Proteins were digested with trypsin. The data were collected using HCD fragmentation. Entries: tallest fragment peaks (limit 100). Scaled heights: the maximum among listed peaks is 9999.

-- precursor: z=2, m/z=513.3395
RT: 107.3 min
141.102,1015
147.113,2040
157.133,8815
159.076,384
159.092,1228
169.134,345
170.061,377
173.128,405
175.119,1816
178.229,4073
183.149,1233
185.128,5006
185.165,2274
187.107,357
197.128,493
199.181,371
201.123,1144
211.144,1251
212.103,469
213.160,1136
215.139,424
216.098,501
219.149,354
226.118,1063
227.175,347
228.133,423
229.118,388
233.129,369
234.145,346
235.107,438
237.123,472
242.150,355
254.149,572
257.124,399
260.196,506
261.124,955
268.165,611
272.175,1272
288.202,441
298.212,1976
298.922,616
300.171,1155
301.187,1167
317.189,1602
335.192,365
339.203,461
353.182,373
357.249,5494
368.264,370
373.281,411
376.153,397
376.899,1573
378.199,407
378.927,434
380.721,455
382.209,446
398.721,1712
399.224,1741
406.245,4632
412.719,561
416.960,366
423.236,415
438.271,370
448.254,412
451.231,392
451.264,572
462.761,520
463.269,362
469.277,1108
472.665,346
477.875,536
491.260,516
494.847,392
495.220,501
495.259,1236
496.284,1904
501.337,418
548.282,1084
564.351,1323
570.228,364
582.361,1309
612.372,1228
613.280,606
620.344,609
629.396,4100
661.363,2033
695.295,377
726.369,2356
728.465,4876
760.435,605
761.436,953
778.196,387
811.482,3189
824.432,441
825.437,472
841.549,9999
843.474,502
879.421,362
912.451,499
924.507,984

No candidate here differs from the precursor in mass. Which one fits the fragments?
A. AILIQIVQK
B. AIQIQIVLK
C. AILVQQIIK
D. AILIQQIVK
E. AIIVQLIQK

The peptide is AILVQQIIK (C). The counts of b and y ions that match are 5 for A, 5 for B, 9 for C, 5 for D and 7 for E.

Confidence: almost certain
Marked peaks:
147.113,y1
157.133,a2
185.128,b2
260.196,y2
298.212,b3
373.281,y3
469.277,internal LVQQ
501.337,y4
612.372,y5-NH3
629.396,y5
728.465,y6
841.549,y7